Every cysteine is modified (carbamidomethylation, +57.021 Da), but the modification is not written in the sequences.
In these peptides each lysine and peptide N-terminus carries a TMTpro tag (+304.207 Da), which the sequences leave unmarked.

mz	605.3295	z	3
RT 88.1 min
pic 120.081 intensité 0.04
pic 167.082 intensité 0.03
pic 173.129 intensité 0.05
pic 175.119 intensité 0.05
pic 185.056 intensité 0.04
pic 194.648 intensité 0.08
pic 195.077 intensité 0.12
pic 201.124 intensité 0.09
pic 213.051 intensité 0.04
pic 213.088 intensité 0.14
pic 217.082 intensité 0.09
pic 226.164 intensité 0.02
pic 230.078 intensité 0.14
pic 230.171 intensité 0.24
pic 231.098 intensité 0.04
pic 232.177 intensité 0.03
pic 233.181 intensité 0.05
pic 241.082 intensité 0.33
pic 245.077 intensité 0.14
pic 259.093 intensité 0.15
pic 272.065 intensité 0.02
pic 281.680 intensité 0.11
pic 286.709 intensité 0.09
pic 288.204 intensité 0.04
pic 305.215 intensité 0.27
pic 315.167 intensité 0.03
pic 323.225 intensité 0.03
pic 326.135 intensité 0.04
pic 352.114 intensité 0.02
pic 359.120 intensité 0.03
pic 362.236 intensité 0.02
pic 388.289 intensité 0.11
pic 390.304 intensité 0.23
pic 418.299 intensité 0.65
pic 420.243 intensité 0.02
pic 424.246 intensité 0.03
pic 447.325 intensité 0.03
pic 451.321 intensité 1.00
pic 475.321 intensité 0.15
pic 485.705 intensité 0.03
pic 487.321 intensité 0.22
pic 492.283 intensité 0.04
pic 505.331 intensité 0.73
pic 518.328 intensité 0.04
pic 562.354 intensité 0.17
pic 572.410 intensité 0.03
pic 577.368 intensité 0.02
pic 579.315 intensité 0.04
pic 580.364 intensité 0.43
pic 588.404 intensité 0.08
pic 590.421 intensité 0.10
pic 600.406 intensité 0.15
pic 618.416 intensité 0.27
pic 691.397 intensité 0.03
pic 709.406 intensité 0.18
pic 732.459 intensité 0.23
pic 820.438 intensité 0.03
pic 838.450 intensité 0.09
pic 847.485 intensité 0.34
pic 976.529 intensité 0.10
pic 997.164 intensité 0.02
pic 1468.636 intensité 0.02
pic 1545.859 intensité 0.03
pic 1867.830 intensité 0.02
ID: ISLNDEEEEK (99%)
Modified residues: only the fixed ones | Elemental formula: C65[13C]14H130N14[15N]4O29 | Intensity explained: 78% | Bonds covered: 9 of 9 | Source protein: Adhesion G protein-coupled receptor B3 (Adgrb3, D4A831) | Protein positions: 1219-1228
Fragment matches:
pic 120.081 intensité 0.04 = unknown
pic 167.082 intensité 0.03 = unknown
pic 173.129 intensité 0.05 = int(SL-CO)
pic 175.119 intensité 0.05 = unknown
pic 185.056 intensité 0.04 = unknown
pic 194.648 intensité 0.08 = unknown
pic 195.077 intensité 0.12 = unknown
pic 201.124 intensité 0.09 = int(SL)
pic 213.051 intensité 0.04 = unknown
pic 213.088 intensité 0.14 = unknown
pic 217.082 intensité 0.09 = int(DE-CO)
pic 226.164 intensité 0.02 = y1++
pic 230.078 intensité 0.14 = int(ND)
pic 230.171 intensité 0.24 = unknown
pic 231.098 intensité 0.04 = int(EE-CO)
pic 232.177 intensité 0.03 = unknown
pic 233.181 intensité 0.05 = unknown
pic 241.082 intensité 0.33 = int(EE-H2O)
pic 245.077 intensité 0.14 = int(DE)
pic 259.093 intensité 0.15 = int(EE)
pic 272.065 intensité 0.02 = unknown
pic 281.680 intensité 0.11 = y2-H2O++
pic 286.709 intensité 0.09 = unknown
pic 288.204 intensité 0.04 = unknown
pic 305.215 intensité 0.27 = whole tag
pic 315.167 intensité 0.03 = int(SLN)
pic 323.225 intensité 0.03 = unknown
pic 326.135 intensité 0.04 = unknown
pic 352.114 intensité 0.02 = unknown
pic 359.120 intensité 0.03 = int(NDE)
pic 362.236 intensité 0.02 = unknown
pic 388.289 intensité 0.11 = unknown
pic 390.304 intensité 0.23 = a1
pic 418.299 intensité 0.65 = b1
pic 420.243 intensité 0.02 = unknown
pic 424.246 intensité 0.03 = unknown
pic 447.325 intensité 0.03 = unknown
pic 451.321 intensité 1.00 = y1
pic 475.321 intensité 0.15 = unknown
pic 485.705 intensité 0.03 = unknown
pic 487.321 intensité 0.22 = b2-H2O
pic 492.283 intensité 0.04 = unknown
pic 505.331 intensité 0.73 = b2
pic 518.328 intensité 0.04 = unknown
pic 562.354 intensité 0.17 = y2-H2O
pic 572.410 intensité 0.03 = unknown
pic 577.368 intensité 0.02 = unknown
pic 579.315 intensité 0.04 = unknown
pic 580.364 intensité 0.43 = y2
pic 588.404 intensité 0.08 = unknown
pic 590.421 intensité 0.10 = a3
pic 600.406 intensité 0.15 = b3-H2O
pic 618.416 intensité 0.27 = b3
pic 691.397 intensité 0.03 = y3-H2O
pic 709.406 intensité 0.18 = y3
pic 732.459 intensité 0.23 = b4
pic 820.438 intensité 0.03 = y4-H2O
pic 838.450 intensité 0.09 = y4
pic 847.485 intensité 0.34 = b5
pic 976.529 intensité 0.10 = b6
pic 997.164 intensité 0.02 = unknown
pic 1468.636 intensité 0.02 = unknown
pic 1545.859 intensité 0.03 = unknown
pic 1867.830 intensité 0.02 = unknown

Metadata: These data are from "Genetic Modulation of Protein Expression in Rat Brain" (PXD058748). Source species: Rattus norvegicus. Proteolysis was carried out with trypsin. Fragmentation: HCD; instrument: Orbitrap Fusion.